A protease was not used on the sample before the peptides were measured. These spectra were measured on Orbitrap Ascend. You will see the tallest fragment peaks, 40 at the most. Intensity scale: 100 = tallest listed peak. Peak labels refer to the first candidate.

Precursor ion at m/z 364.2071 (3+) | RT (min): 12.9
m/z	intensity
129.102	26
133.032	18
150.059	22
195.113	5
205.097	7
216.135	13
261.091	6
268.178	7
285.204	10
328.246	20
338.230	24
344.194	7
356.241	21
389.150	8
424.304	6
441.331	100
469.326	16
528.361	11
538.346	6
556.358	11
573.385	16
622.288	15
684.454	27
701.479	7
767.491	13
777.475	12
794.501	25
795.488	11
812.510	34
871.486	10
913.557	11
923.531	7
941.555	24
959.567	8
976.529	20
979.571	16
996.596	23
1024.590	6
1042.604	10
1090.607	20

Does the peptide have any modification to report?
No.

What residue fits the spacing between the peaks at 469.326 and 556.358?
The step is 87.032; serine (S) has residue mass 87.032 and matches it.

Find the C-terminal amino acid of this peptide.
Methionine, M.

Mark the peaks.
150.059 (y1 +M); 622.288 (y5); 285.204 (b2 +RK); 356.241 (b3 +A); 469.326 (b4 +L); 556.358 (b5 +S); 684.454 (b6 +K); 812.510 (b7 +Q); 941.555 (b8 +E); 261.091 (y2-H2O); 389.150 (y3-H2O); 268.178 (b2-NH3); 338.230 (b3-H2O); 538.346 (b5-H2O); 794.501 (b7-H2O); 795.488 (b7-NH3); 328.246 (a3); 441.331 (a4); 528.361 (a5); 913.557 (a8); 1090.607 (precursor); 216.135 (internal-SK); 344.194 (internal-SKQ)

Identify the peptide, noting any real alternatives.
RKALSKQEM (0.99)

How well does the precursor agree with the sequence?
The m/z calculates to 364.2061, so the error is +2.8 ppm.

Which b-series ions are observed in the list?
b2, b3, b4, b5, b6, b7 and b8.